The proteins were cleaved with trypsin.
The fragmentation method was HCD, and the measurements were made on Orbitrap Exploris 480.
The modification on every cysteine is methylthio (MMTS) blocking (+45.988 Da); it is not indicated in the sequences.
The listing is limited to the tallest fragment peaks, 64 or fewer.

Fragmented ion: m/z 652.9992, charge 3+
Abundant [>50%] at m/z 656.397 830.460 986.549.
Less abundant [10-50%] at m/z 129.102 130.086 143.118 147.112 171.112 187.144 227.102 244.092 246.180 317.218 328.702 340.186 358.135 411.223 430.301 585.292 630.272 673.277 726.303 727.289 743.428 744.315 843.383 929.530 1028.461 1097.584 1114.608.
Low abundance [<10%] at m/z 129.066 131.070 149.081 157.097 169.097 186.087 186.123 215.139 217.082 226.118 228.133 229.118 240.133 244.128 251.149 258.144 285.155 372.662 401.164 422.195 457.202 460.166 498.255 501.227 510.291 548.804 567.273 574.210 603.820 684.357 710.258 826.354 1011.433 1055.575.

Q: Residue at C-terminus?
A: It is lysine (K).

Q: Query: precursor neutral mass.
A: The m/z less the proton mass (1.00728), all multiplied by 3, is 1955.976 Da.

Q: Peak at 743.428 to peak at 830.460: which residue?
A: Observed 87.032, residue mass 87.032, matched to serine (S).

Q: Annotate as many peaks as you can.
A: y1-H2O 129.102 | y1-NH3 130.086 | a2 143.118 | y1 147.112 | int GV 157.097 | b2 171.112 | int QG 186.087 | int SE 217.082 | int GVS-H2O 226.118 | int PE 227.102 | int VQ 228.133 | b3-H2O 240.133 | int EN 244.092 | int GVS 244.128 | y2 246.180 | b3 258.144 | int VQG 285.155 | y3 317.218 | y6 2+ 328.702 | int PEI 340.186 | int NEN 358.135 | int SSPE 401.164 | int PEIA 411.223 | y4 430.301 | int NENV 457.202 | int SENE 460.166 | b5 501.227 | int PEIAV 510.291 | y11-H2O 2+ 548.804 | b6 630.272 | y6 656.397 | b7-H2O 726.303 | b7-NH3 727.289 | y7 743.428 | b7 744.315 | b8-NH3 826.354 | y8 830.460 | b8 843.383 | y9 929.530 | y10 986.549 | b10-NH3 1011.433 | b10 1028.461 | y11-NH3 1097.584 | y11 1114.608

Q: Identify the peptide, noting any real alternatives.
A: VASENENVQGVSSPEIAVK, almost certain

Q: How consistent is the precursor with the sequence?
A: The computed m/z is 653.0006; the error is therefore -2.2 ppm.

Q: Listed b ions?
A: b2, b3, b5, b6, b7, b8 and b10.

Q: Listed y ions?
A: y1, y2, y3, y4, y6, y7, y8, y9, y10 and y11.

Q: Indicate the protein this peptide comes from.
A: TATA element modulatory factor 1 TATA binding domain-containing protein (AXG93_3017s1040, A0A176WHG9), residues 74 to 92.